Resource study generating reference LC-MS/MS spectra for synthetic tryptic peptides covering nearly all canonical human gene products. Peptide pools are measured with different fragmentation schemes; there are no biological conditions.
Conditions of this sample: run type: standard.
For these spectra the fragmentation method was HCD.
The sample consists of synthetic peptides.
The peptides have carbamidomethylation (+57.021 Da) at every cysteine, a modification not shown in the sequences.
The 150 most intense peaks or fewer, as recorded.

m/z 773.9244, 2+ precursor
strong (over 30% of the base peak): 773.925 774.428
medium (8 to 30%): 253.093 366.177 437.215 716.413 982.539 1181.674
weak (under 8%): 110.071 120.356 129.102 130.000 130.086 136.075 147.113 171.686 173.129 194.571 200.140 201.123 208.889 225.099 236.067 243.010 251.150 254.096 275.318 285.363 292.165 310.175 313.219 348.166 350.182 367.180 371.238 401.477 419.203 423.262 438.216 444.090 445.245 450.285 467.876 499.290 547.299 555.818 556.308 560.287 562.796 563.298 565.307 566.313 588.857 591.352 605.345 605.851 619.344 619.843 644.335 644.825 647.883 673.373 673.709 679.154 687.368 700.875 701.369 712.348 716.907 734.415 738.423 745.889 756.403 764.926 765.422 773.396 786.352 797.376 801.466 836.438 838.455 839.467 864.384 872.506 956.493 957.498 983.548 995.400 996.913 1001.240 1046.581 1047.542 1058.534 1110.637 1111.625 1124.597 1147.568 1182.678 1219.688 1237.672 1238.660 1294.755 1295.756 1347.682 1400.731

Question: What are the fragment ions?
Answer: 773.925 parent++; 774.428 parent++ M+1; 982.539 y8; 366.177 b3; 253.093 b2; 437.215 b4; 716.413 y12++; 1181.674 y10; 310.175 y2; 1110.637 y9; 983.548 y8 M+1; 591.352 y5; 764.926 parent-H2O++; 565.307 b5; 619.344 b11++; 562.796 b10++; 765.422 parent-H2O++ M+1; 1294.755 y11; 1237.672 b11; 1182.678 y10 M+1; 129.102 y1-H2O; 956.493 b8; 700.875 b12++; 1124.597 b10; 147.113 y1; 619.843 b11++ M+1; 647.883 y11++; 419.203 b4-H2O; 563.298 b10++ M+1; 673.373 int. PFFPAI; 438.216 b4 M+1; 225.099 a2; 367.180 b3 M+1; 560.287 int. PFFPA; 1295.756 y11 M+1; 348.166 b3-H2O; 251.150 int. HL; 1400.731 b12; 423.262 y3; 254.096 b2 M+1; 547.299 b5-H2O; 738.423 y6; 957.498 b8 M+1; 136.075 imm(Y); 130.086 y1-NH3; 292.165 y2-H2O; 566.313 b5 M+1; 445.245 int. PAIY; 200.140 int. AK; 555.818 y9++; 450.285 int. HLAK; 110.071 imm(H)

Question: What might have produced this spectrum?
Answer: DHLAKPFFPAIYK
ID confidence: high

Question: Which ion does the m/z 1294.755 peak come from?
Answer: m/z 1294.755 is y11: the last 11 residues (LAKPFFPAIYK), charge 1+.

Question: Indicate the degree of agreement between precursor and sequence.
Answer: The calculated m/z comes out at 773.9245, for an error of -0.1 ppm.

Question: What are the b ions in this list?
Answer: b2, b3, b4, b5, b8, b10, b11 and b12.